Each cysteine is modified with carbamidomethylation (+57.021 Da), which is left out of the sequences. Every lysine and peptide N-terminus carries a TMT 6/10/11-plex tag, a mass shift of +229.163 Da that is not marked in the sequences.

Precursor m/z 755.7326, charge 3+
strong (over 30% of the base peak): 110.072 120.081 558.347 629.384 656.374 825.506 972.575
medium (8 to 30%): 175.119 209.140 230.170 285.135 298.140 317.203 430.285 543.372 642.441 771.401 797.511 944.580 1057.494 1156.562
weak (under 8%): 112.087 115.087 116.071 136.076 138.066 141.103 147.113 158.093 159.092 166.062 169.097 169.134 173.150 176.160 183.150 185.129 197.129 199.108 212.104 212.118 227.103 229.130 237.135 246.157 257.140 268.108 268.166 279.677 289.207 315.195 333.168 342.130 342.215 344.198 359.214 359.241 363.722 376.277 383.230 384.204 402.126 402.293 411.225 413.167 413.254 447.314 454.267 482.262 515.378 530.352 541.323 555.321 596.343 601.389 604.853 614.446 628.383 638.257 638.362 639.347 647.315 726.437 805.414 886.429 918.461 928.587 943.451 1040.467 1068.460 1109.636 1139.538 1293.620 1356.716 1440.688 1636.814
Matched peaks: y1 (175.119); y2 (246.157); y3 (359.241); y6 (656.374); y7 (771.401); y8 (886.429); y9 (943.451); y10 (1057.494); y11 (1156.562); y12 (1293.620); y12(2+) (647.315); y13 (1440.688); y15 (1636.814); b1 (317.203); b2 (430.285); b3 (558.347); b4 (629.384); b5 (726.437); b6 (825.506); b7 (972.575); b8 (1109.636); b8(2+) (555.321); b9(2+) (604.853); b13(2+) (805.414); b15(2+) (918.461); y1-NH3 (158.093); y2-NH3 (229.130); y3-NH3 (342.215); y4-NH3 (413.254); y6-H2O (638.362); y6-NH3 (639.347); y10-NH3 (1040.467); y11-NH3 (1139.538); b3-NH3 (541.323); b9-NH3(2+) (596.343); a1 (289.207); a2 (402.293); a3 (530.352); a4 (601.389); a6 (797.511); a7 (944.580); internal AP-CO (141.103); internal AP (169.097); internal PV-CO (169.134); internal AL (185.129); internal PV (197.129); internal PE-CO (199.108); internal HV-CO (209.140); internal PE (227.103); internal HV (237.135); internal FH-CO (257.140); internal APV (268.166); internal FH (285.135); internal PEA (298.140); internal DPE (342.130); internal PVF (344.198); internal VFH (384.204); internal NGDD (402.126); internal PEAL (411.225); internal DPEA (413.167); internal PEALA (482.262); H immonium (110.072); R-NH3 immonium (112.087); F immonium (120.081); tag ion (230.170)
Ranked matches:
  SIQAPVFHVNGDDPEALAR, probability 99%
Modified residues: only the fixed ones
Formula: C97[13C]4H158N27[15N]O31
Error: +0.3 ppm
Share of listed intensity explained: 87%
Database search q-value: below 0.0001
Protein match: Probable 2-oxoadipate dehydrogenase complex component E1 homolog (Oadh, Q9VA02)
Position in protein: 389-407
Protein's organism: Drosophila melanogaster
Order not shown by the fragments: P14-E15

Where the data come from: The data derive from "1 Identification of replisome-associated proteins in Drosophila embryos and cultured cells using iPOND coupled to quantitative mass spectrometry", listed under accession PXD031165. The sample comes from Drosophila melanogaster. Conditions of this sample: extract: iPOND streptavidin pull-down of EdU-labelled nascent chromatin; multiplexed conditions: EdU pulse and thymidine chase replicates. The sample was digested using trypsin. The spectra were recorded with HCD fragmentation.